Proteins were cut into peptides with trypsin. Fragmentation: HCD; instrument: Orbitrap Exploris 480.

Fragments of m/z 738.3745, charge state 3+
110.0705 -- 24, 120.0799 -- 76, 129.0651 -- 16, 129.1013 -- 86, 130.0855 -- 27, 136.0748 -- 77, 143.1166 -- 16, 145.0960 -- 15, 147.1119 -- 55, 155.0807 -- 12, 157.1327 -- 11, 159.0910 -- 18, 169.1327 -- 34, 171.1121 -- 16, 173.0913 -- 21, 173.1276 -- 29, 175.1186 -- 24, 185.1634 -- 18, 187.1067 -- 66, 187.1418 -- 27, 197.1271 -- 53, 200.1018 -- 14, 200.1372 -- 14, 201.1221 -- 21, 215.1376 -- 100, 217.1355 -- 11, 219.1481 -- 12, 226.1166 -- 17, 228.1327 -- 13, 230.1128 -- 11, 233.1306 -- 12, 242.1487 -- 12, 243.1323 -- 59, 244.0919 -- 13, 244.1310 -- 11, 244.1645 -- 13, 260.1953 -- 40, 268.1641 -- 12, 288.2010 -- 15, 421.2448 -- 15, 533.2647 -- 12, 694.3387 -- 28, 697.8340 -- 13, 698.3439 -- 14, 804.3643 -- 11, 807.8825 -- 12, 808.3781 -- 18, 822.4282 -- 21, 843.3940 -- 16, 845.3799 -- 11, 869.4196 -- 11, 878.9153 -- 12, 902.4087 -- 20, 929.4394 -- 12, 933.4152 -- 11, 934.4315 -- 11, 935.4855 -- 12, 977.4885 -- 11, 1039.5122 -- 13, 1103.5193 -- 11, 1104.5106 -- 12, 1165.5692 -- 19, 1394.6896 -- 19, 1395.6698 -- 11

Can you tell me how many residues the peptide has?
20 residues.

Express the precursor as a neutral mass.
M = (m/z − 1.00728) × 3 = 2212.102 Da.

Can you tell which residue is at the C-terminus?
K = lysine.

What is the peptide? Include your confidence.
* ELLTAAGYTQDDIKGFDDLK (confident)

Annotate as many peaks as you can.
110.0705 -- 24 ?, 120.0799 -- 76 immonium F, 129.0651 -- 16 int AG, 129.1013 -- 86 y1-H2O, 130.0855 -- 27 y1-NH3, 136.0748 -- 77 immonium Y, 143.1166 -- 16 ?, 145.0960 -- 15 int TA-CO, 147.1119 -- 55 y1, 155.0807 -- 12 int TA-H2O, 157.1327 -- 11 ?, 159.0910 -- 18 ?, 169.1327 -- 34 ?, 171.1121 -- 16 ?, 173.0913 -- 21 int TA, 173.1276 -- 29 ?, 175.1186 -- 24 ?, 185.1634 -- 18 ?, 187.1067 -- 66 ?, 187.1418 -- 27 ?, 197.1271 -- 53 ?, 200.1018 -- 14 int AAG, 200.1372 -- 14 ?, 201.1221 -- 21 ?, 215.1376 -- 100 a2, 217.1355 -- 11 ?, 219.1481 -- 12 ?, 226.1166 -- 17 ?, 228.1327 -- 13 ?, 230.1128 -- 11 int TQ, 233.1306 -- 12 ?, 242.1487 -- 12 ?, 243.1323 -- 59 b2, 244.0919 -- 13 int QD, 244.1310 -- 11 ?, 244.1645 -- 13 ?, 260.1953 -- 40 y2, 268.1641 -- 12 ?, 288.2010 -- 15 ?, 421.2448 -- 15 ?, 533.2647 -- 12 ?, 694.3387 -- 28 y6, 697.8340 -- 13 y12^2, 698.3439 -- 14 ?, 804.3643 -- 11 ?, 807.8825 -- 12 y14^2, 808.3781 -- 18 y14^2 isotope, 822.4282 -- 21 y7, 843.3940 -- 16 y15^2, 845.3799 -- 11 ?, 869.4196 -- 11 ?, 878.9153 -- 12 y16^2, 902.4087 -- 20 ?, 929.4394 -- 12 y17^2, 933.4152 -- 11 ?, 934.4315 -- 11 ?, 935.4855 -- 12 ?, 977.4885 -- 11 ?, 1039.5122 -- 13 ?, 1103.5193 -- 11 ?, 1104.5106 -- 12 ?, 1165.5692 -- 19 y10, 1394.6896 -- 19 y12, 1395.6698 -- 11 ?

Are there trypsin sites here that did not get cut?
1 (after K14).